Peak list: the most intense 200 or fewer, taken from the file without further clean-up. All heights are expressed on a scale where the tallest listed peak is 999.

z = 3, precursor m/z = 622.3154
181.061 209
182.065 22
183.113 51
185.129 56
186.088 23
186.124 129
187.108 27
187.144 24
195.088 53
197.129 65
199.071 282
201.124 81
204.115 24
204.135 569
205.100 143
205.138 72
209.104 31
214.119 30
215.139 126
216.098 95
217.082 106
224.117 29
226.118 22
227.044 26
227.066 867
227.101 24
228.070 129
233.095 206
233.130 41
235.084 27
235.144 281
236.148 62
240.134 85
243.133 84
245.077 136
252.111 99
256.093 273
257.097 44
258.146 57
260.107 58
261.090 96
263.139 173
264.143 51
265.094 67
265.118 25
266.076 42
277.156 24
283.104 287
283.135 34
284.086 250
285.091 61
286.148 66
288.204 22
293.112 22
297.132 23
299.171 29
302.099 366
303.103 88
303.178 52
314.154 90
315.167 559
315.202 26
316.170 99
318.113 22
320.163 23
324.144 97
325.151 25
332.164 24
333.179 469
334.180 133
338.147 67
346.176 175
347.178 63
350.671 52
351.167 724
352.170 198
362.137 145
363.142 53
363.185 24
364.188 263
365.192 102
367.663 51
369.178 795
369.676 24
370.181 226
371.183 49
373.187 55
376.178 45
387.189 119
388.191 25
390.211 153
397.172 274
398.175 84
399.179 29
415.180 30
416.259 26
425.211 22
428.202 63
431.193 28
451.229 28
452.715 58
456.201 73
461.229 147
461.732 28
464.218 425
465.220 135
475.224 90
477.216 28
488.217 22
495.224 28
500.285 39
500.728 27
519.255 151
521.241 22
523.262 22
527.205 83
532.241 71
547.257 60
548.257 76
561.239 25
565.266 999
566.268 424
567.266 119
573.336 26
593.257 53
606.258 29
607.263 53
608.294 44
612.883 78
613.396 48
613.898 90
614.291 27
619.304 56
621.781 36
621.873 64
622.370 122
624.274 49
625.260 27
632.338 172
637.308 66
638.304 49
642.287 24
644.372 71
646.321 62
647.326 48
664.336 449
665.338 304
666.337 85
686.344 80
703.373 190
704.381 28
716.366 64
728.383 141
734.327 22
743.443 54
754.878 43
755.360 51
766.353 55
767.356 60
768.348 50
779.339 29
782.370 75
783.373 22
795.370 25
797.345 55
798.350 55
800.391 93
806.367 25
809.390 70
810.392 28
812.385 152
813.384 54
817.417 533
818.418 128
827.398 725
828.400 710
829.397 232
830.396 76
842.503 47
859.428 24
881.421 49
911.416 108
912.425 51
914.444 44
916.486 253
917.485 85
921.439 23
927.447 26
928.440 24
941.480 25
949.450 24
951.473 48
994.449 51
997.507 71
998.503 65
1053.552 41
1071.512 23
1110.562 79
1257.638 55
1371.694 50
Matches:
- GLWHNFGHVNALESQR, 0.99
Modified residues: none
Formula: C83H121N27O23
Precursor error: +6.2 ppm
Matched intensity: 16%
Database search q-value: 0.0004
Identified fragments: y2-NH3 (286.148) | y2 (303.178) | b6-H2O++ (369.178) | b6-H2O++ M+1 (369.676) | y3-NH3 (373.187) | y3 (390.211) | b8++ (475.224) | y4 (519.255) | b5 (608.294) | y5 (632.338) | y12++ (686.344) | y6 (703.373) | y6 M+1 (704.381) | y13++ (754.878) | b6 (755.360) | b7-NH3 (795.370) | y7-NH3 (800.391) | b7 (812.385) | b7 M+1 (813.384) | y7 (817.417) | y7 M+1 (818.418) | y8 (916.486) | y8 M+1 (917.485) | b8 (949.450) | y9 (1053.552) | y10 (1110.562) | y11 (1257.638) | y12 (1371.694)

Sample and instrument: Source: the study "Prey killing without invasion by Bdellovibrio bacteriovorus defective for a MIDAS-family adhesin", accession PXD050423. The sample: organism: Escherichia coli prey with Bdellovibrio bacteriovorus predator; strain: B. bacteriovorus HD100 Δbd0875 on E. coli S17-1; material: empty bdelloplasts enriched by Percoll gradient; genotype: predator deletion of bd0875 (MIDAS adhesin). Enzymatic digestion was performed using trypsin. Spectra from Q Exactive, fragmentation method HCD.